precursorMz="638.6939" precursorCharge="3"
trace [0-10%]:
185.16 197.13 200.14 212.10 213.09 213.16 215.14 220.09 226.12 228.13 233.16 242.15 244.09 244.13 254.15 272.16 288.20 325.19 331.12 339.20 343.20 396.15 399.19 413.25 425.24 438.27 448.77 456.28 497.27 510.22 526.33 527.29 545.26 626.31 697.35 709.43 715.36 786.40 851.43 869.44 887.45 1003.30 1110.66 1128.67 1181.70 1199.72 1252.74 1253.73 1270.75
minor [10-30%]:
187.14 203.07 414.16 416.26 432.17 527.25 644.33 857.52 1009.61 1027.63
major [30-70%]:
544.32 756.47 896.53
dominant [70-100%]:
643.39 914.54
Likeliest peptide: SDQTLVAATIGTIVQQIR
Assignment confidence: near certain
Modifications: none
Calculated monoisotopic mass: 1913.0582 Da
Precursor error: +0.9 ppm
Intensity explained: 89%
Backbone bonds with an ion: 15 of 17
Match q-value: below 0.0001
Organism: Chlorobaculum tepidum
Precursor neutral mass: 1913.060 Da
Peak labels: int. LV-28 = 185.16 | int. TL-28 = 187.14 | int. TL-18 = 197.13 | int. VQ-28 = 200.14 | b2 = 203.07 | int. LV = 213.16 | int. TL = 215.14 | int. AAT-18 = 226.12 | int. VQ = 228.13 | int. QI = 242.15 | int. DQ = 244.09 | int. AAT = 244.13 | int. TIG-18 = 254.15 | int. TIG = 272.16 | y2 = 288.20 | int. QTL-18 = 325.19 | b3 = 331.12 | int. QTL = 343.20 | b4-18 = 414.16 | y3 = 416.26 | b4 = 432.17 | y8-18^2 = 448.77 | b5-18 = 527.25 | y4-17 = 527.29 | y4 = 544.32 | b5 = 545.26 | b6-18 = 626.31 | y5 = 643.39 | b6 = 644.33 | b7-18 = 697.35 | b7 = 715.36 | y6 = 756.47 | b8 = 786.40 | y7 = 857.52 | b9-18 = 869.44 | b9 = 887.45 | y8-18 = 896.53 | y8 = 914.54 | y9-18 = 1009.61 | y9 = 1027.63 | y10-18 = 1110.66 | y10 = 1128.67 | y11-18 = 1181.70 | y11 = 1199.72 | y12-18 = 1252.74 | y12 = 1270.75

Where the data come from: Species of origin: Chlorobaculum tepidum TLS. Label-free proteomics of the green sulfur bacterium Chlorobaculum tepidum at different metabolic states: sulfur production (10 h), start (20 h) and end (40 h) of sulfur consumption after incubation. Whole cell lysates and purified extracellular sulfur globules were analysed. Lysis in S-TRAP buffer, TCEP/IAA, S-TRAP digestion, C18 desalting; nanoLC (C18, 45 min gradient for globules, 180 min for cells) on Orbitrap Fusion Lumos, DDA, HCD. Conditions of this sample: material: whole cell lysate; time: 40 hours post incubation. Peptides were generated by digestion with trypsin. Fragmentation = HCD.